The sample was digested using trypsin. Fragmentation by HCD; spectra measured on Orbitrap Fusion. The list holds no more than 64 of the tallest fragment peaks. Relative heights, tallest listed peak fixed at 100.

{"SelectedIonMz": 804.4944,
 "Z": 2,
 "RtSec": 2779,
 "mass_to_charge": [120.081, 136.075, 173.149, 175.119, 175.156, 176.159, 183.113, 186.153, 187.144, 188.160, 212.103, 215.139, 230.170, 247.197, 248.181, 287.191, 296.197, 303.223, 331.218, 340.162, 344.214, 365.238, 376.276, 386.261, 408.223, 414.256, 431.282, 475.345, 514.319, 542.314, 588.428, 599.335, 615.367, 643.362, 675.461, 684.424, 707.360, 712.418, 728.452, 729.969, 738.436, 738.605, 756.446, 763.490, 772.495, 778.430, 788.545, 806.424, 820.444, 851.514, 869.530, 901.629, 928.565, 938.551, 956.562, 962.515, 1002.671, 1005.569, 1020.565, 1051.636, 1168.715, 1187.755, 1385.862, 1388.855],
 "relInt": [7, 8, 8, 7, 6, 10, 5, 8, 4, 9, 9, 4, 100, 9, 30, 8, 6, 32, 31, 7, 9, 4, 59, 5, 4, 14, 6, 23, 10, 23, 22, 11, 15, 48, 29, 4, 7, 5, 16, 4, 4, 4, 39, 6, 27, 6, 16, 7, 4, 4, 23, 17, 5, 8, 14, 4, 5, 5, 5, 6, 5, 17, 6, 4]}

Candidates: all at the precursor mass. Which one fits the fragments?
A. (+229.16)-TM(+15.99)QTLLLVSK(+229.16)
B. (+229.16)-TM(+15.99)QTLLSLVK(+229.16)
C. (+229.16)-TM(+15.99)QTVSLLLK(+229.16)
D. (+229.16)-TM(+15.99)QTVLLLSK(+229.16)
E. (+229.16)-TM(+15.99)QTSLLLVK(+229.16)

Option B: (+229.16)-TM(+15.99)QTLLSLVK(+229.16).

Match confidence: 0.99
Peak annotations: 376.276 y1 | 475.345 y2 | 588.428 y3 | 675.461 y4 | 788.545 y5 | 901.629 y6 | 1002.671 y7 | 331.218 b1 | 707.360 b4 | 820.444 b5 | 1020.565 b7 | 386.261 y5-NH3²⁺ | 414.256 b2-CH4SO | 542.314 b3-CH4SO | 643.362 b4-CH4SO | 756.446 b5-CH4SO | 869.530 b6-CH4SO | 956.562 b7-CH4SO | 1168.715 b9-CH4SO | 303.223 a1 | 772.495 precursor-CH4SO²⁺ | 230.170 tag ion